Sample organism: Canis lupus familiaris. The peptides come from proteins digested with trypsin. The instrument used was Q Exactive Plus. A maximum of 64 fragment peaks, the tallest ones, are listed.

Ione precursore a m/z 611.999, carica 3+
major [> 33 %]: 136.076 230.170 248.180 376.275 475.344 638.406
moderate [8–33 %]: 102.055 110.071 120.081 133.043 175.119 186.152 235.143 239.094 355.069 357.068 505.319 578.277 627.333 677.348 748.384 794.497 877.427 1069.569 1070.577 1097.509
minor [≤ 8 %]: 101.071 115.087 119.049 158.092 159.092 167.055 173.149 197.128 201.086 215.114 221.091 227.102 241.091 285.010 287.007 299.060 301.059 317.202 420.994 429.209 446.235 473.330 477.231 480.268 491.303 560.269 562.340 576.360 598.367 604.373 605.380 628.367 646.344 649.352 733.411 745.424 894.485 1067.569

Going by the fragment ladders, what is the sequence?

For the precursor at m/z 611.999 in charge state 3+, the neutral mass is 1832.975 Da.

Beginning at water plus a proton (19.018), read the y ions from the C-terminus:
y1 376.275: +357.257 = K(+229.16)
y2 475.344: +99.069 = V
y3 638.406: +163.062 = Y
y 794.497: +156.091 = a gap that fits R, or G + V (order open)
What remains between the final y ion and the whole peptide (MH+)? 1039.49 = an unassigned stretch

b series, N-terminal end first, starting from the mass of a proton (1.007):
b1 317.202: +316.195 = S with the terminal +229.16
b2 477.231: +160.029 = C(+57.02)
b3 578.277: +101.046 = T
b4 677.348: +99.071 = V
b5 748.384: +71.036 = A
b6 877.427: +129.043 = E
b8 1097.509: +220.082 = a gap that fits G + Y (order open)

Between the cleavages of b 877.427 and y 794.497, by the precursor mass: 163.07 = Y
Between the cleavages of b 1097.509 and y 794.497, by the precursor mass: 57.02 = G
Between the cleavages of b 1097.509 and y 638.406, by the precursor mass: 99.07 = V

The peptide assignment is [+229.1629]-SC[+57.0215]TVAEYGVYVK[+229.1629], for which the calculated mass is 1832.975 Da.

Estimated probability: 99%
Peak annotations: 102.055: immonium E; 133.043: immonium C(cam); 136.076: immonium Y; 201.086: int(AE); 221.091: int(YG); 230.170: tag ion; 317.202: b1; 376.275: y1; 475.344: y2; 477.231: b2; 560.269: b3-H2O; 578.277: b3; 638.406: y3; 649.352: a4; 677.348: b4; 748.384: b5; 794.497: y5; 877.427: b6; 1069.569: y7-NH3; 1097.509: b8